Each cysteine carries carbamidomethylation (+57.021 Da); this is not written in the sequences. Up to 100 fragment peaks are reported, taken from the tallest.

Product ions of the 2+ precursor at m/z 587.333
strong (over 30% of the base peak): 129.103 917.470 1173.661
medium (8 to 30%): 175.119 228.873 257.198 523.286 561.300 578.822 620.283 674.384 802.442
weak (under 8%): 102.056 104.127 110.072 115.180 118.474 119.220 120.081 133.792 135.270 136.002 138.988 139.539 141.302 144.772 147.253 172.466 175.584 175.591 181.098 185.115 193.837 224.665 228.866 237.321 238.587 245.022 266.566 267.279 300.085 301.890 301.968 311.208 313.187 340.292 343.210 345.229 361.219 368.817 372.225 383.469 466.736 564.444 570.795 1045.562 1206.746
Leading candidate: KKDQLAEVSR - 99%
Modified residues: none
Backbone bonds with an ion: 7 of 9
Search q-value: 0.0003
Precursor neutral mass: 1172.651 Da
Order not shown by the fragments: A6-E7, V8-S9
Peak annotations: 1173.661 -> precursor, 917.470 -> y8, 523.286 -> y9++, 561.300 -> y5, 802.442 -> y7, 175.119 -> y1, 578.822 -> precursor-NH3++, 674.384 -> y6, 257.198 -> b2, 1045.562 -> y9, 361.219 -> y3, 102.056 -> immonium E, 343.210 -> y3-H2O, 372.225 -> b3, 313.187 -> int QLA

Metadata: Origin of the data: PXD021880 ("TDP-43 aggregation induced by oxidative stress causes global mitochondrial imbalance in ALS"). This sample is of Mus musculus origin. The sample was digested using trypsin. Measured on Q Exactive HF. Charge deconvolution was applied to those fragments whose charge was readable.